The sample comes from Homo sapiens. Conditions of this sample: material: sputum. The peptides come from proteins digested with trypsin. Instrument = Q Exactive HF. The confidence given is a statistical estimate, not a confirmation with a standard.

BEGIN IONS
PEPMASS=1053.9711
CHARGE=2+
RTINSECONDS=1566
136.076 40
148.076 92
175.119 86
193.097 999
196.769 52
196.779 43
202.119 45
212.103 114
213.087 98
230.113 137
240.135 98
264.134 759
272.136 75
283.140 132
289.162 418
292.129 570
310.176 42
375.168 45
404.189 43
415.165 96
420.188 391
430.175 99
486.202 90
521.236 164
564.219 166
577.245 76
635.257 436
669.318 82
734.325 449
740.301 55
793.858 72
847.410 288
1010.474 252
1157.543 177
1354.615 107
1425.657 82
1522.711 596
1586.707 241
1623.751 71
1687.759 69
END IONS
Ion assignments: 175.119: y1, 289.162: y2, 404.189: y3, 564.219: y4, 635.257: y5, 734.325: y6, 847.410: y7, 1010.474: y8, 1157.543: y9, 1586.707: y13, 793.858: y13(2+), 1687.759: y14, 292.129: b2, 420.188: b3, 521.236: b4, 272.136: y2-NH3, 1354.615: y11-CH4SO, 1425.657: y12-CH4SO, 1522.711: y13-CH4SO, 1623.751: y14-CH4SO, 193.097: a1, 264.134: a2, 202.119: int QT-CO, 212.103: int QT-H2O, 230.113: int QT, 283.140: int PAN, 430.175: int PANM[Oxidation], 577.245: int PANM[Oxidation]F, 136.076: imm. Y
Interpretation: [Carbamidomethyl]-YAQTPANM[Oxidation]FYIVAC[Carbamidomethyl]DNR - 0.75; else none of these - 0.25
Precursor neutral mass: 2105.928 Da